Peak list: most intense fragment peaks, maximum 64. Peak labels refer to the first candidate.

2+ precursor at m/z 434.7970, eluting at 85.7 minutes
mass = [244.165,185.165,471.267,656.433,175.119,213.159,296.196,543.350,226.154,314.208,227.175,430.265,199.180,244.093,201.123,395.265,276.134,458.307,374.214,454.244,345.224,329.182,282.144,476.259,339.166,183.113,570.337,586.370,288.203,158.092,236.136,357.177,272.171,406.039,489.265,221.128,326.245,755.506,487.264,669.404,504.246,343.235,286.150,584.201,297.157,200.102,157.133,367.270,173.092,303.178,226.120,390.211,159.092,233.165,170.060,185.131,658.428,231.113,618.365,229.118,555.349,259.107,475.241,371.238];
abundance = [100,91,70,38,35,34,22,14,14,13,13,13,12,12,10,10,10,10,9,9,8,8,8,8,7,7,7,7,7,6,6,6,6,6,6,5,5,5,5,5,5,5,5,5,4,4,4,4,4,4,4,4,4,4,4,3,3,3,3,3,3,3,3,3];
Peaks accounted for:
244.165,y_2 +PK
343.235,y_3 +V
430.265,y_4 +S
543.350,y_5 +L
656.433,y_6 +L
755.506,y_7 +V
213.159,b_2 +LV
326.245,b_3 +L
226.154,y_2-H2O
185.165,a_2
183.113,LS-H2O internal
199.180,LL-CO internal
201.123,LS internal
227.175,LL internal
296.196,LLS-H2O internal
314.208,LLS internal
Candidates, best first:
  LVLLSVPK (prob. 0.99)
Formula: C42H77N9O10
Calculated monoisotopic mass: 867.5793 Da
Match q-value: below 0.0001
From protein: Gamma-glutamyl kinase (SPO2035, Q5LRT9)
Species: Ruegeria pomeroyi
Measured neutral mass: 867.579 Da
Residues the ladder does not order: P7-K8
Likely co-fragmented peptide: AGDIFQVVPAQR (3+, m/z 434.24): y_1 175.119, b_3 244.093, y_2 303.178, b_4 357.177, y_3 374.214, y_4 471.267, b_5 504.246, y_5 570.337, y_6 669.404

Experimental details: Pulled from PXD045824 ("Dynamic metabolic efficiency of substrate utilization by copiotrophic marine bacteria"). Species in the dataset: Alteromonas macleodii and Ruegeria pomeroyi DSS-3. Sample details: strain: DSS-3; material: cells; medium: glucose + acetate. Peptides were produced with trypsin as the protease. Instrument | Orbitrap Fusion.